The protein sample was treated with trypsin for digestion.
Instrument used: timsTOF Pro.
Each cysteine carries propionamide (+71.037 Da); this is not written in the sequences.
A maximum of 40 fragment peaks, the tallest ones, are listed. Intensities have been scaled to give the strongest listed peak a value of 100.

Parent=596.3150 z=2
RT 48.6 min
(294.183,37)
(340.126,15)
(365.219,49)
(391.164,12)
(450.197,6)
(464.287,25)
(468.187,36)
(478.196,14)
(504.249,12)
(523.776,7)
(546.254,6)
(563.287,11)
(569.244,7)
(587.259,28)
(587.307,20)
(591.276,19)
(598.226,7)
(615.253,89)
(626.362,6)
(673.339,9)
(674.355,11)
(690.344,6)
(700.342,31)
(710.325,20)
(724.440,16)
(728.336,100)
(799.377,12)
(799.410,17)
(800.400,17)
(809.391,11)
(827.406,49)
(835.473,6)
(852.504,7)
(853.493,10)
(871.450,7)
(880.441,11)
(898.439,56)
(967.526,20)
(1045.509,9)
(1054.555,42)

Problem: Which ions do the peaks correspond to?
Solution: 294.183 [y2], 340.126 [b3], 365.219 [y3], 391.164 [DQF internal], 464.287 [y4], 468.187 [b4], 478.196 [SDQF internal], 504.249 [DQFL internal], 587.259 [a5], 587.307 [p-H2O++], 598.226 [b5-NH3], 615.253 [b5], 700.342 [a6], 710.325 [b6-H2O], 724.440 [y6], 728.336 [b6], 799.410 [a7], 809.391 [b7-H2O], 827.406 [b7], 835.473 [y7-NH3], 852.504 [y7], 880.441 [b8-H2O], 898.439 [b8], 967.526 [y8], 1045.509 [b9], 1054.555 [y9]

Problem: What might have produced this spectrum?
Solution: HSDQFLVAFK
Est. probability: 0.99